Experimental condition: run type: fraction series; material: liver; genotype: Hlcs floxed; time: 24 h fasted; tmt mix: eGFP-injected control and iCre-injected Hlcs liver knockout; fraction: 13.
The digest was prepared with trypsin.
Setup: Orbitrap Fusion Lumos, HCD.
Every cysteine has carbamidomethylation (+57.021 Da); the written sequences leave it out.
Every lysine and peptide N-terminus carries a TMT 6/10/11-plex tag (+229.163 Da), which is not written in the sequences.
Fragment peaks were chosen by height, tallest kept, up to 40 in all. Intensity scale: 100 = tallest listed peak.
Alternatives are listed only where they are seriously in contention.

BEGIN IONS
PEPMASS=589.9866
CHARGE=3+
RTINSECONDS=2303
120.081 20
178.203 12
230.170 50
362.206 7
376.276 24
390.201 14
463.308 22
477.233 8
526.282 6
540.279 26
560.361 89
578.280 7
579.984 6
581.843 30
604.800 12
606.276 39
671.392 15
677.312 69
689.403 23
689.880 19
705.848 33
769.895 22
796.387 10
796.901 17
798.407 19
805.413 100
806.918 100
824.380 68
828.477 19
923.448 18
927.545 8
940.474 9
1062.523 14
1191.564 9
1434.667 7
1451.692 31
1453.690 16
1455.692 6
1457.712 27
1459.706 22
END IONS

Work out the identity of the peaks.
F immonium	120.08
tag ion	230.17
a(1)	362.21
y(1)	376.28
b(1)	390.20
y(2)	463.31
b(2)	477.23
b(7)++	540.28
y(3)	560.36
a(3)	578.28
y(8)++	581.84
b(8)++	604.80
b(3)	606.28
y(4)-H2O	671.39
b(4)	677.31
y(4)	689.40
y(10)++	689.88
a(5)	796.39
b(5)	824.38
y(5)-NH3	828.48
b(6)	923.45
y(6)-NH3	927.55
b(7)-NH3	1062.52
b(8)-NH3	1191.56

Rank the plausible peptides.
CSEAFVREPSK (near certain, 99%)

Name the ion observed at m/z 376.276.
Identity of m/z 376.276: y(1) - the last residue (K), charge 1+.

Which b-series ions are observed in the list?
b1, b2, b3, b4, b5, b6, b7 and b8.

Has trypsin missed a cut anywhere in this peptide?
Cleavage did not occur after R7; the total is 1.